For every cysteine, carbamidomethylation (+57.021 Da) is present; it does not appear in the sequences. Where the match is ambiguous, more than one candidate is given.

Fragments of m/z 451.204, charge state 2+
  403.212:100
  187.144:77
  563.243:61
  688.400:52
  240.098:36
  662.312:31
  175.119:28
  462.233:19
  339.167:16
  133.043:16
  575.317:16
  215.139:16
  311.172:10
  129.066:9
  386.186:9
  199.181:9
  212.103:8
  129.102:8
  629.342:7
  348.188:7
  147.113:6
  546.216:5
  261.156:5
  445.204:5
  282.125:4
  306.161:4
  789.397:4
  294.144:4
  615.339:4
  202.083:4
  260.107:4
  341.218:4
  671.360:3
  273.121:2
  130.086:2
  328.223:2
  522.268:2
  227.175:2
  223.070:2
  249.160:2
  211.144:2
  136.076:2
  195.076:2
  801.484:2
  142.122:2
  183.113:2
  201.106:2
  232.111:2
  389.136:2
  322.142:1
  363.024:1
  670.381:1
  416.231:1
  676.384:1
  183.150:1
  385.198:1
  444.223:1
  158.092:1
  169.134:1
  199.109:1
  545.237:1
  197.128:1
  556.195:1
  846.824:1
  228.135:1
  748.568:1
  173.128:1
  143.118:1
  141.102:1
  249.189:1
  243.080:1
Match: (-17.03)-QQVCPMR
Estimated confidence: firm
Mods: cyclisation to pyroglutamate on the N-terminus; Formula: C36H60N12O11S2; Calculated mass: 900.3946 Da; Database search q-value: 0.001; Neutral mass: 900.393 Da; Stretches of unproven order: Q1-Q2
Peak labels: 403.21 y3+, 563.24 y4+, 240.10 b2+, 662.31 y5+, 175.12 y1+, 339.17 b3+, 133.04 imm. C(cam), 311.17 a3+, 386.19 y3-NH3+, 212.10 a2+, 546.22 y4-NH3+, 282.13 y4++, 306.16 y2+, 260.11 VC internal, 223.07 b2-NH3+, 232.11 VC-CO internal, 322.14 b3-NH3+, 158.09 y1-NH3+, 545.24 y4-H2O+, 228.14 QV internal

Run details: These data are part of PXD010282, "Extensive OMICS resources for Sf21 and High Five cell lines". Organisms in this study: Spodoptera frugiperda and Trichoplusia ni. Sample details: strain: High Five; material: cells; extract: tryptic peptides, high pH reversed-phase prefractionated; method: MaxQuant Andromeda peak list, HCD FTMS. Enzyme used for proteolysis: trypsin. Charge deconvolution was applied to those fragments whose charge was readable.